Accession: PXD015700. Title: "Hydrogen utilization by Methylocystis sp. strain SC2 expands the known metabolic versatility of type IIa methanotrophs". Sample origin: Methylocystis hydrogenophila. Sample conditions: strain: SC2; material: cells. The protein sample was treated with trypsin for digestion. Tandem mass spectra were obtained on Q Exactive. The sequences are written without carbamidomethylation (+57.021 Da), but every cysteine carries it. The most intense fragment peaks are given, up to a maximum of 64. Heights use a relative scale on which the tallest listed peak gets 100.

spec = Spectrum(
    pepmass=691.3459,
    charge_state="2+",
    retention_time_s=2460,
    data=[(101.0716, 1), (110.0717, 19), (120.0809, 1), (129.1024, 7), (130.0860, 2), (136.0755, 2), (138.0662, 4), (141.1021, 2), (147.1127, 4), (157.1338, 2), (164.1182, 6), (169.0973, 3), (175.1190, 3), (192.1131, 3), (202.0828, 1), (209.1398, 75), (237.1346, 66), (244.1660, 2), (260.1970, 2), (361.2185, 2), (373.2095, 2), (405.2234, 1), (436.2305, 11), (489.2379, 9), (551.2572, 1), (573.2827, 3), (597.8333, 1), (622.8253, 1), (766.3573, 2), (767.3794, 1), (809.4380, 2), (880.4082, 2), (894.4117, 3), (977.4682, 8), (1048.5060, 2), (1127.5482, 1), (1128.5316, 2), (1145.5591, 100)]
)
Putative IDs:
* HVPAPTVEDGGFR	99%
Elemental formula: C61H92N18O19 | Theoretical neutral mass: 1380.6786 Da | Intensity explained: 86% | Cleavages seen: 7 of 12 | Source protein: Large ribosomal subunit assembly factor BipA (typA, A0ABX6EGF6) | Measured neutral mass: 1380.677 Da
Marked peaks: 175.1190 is y1 | 436.2305 is y4 | 551.2572 is y5 | 880.4082 is y8 | 977.4682 is y9 | 489.2379 is y9++ | 1048.5060 is y10 | 1145.5591 is y11 | 573.2827 is y11++ | 237.1346 is b2 | 405.2234 is b4 | 1127.5482 is y11-H2O | 1128.5316 is y11-NH3 | 209.1398 is a2 | 141.1021 is internal-PA-CO | 169.0973 is internal-PA | 110.0717 is Imm-H | 120.0809 is Imm-F